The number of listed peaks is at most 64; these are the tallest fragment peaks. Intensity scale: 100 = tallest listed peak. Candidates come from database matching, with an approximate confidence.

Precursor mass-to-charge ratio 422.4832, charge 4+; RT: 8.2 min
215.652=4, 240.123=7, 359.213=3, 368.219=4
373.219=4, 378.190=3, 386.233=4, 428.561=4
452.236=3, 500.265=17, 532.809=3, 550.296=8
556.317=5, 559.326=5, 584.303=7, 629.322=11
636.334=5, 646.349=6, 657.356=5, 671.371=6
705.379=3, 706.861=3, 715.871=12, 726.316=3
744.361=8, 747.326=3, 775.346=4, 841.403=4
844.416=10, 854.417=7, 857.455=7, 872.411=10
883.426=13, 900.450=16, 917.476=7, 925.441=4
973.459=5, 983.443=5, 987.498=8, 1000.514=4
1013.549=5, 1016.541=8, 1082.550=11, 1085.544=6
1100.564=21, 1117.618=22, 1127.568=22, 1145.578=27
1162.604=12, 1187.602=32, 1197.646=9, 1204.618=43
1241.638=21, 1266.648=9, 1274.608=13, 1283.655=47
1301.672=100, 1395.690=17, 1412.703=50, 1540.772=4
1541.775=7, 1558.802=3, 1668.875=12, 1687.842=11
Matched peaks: y3^2+ at 215.652, b3-H2O at 368.219, b3 at 386.233, y8-NH3^2+ at 500.265, y9-H2O^2+ at 550.296, y4 at 559.326, b11^2+ at 629.322, b6 at 671.371, y12-H2O^2+ at 706.861, y12^2+ at 715.871, b8 at 857.455, y7-NH3 at 900.450, y7 at 917.476, b9 at 1013.549, y8 at 1016.541, y9-NH3 at 1100.564, y9 at 1117.618, y10-NH3 at 1187.602, y10 at 1204.618, y11-H2O at 1283.655, y11 at 1301.672, y12-H2O at 1412.703, y13-H2O at 1540.772, y13-NH3 at 1541.775, y13 at 1558.802
Best candidate: KKEPSTVSRDEVRR 0.99
PTMs: none | Elemental formula: C69H123N25O24 | Theoretical neutral mass: 1685.9173 Da | Mass error: -8.0 ppm | Explained intensity: 58% | Backbone bonds with an ion: 11 of 13 | From protein: Microtubule-associated protein 2 (Map2, P15146) | Protein positions: 1454-1467 | Species: Rattus norvegicus | Measured neutral mass: 1685.904 Da | Stretches of unproven order: V12-R14

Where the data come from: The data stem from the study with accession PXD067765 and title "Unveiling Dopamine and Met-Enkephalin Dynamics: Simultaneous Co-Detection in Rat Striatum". The biological material was derived from Rattus norvegicus. Conditions of this sample: material: striatal slice releasate; extract: C18 microbead capture. Protease: none. Data were collected on timsTOF Pro 2.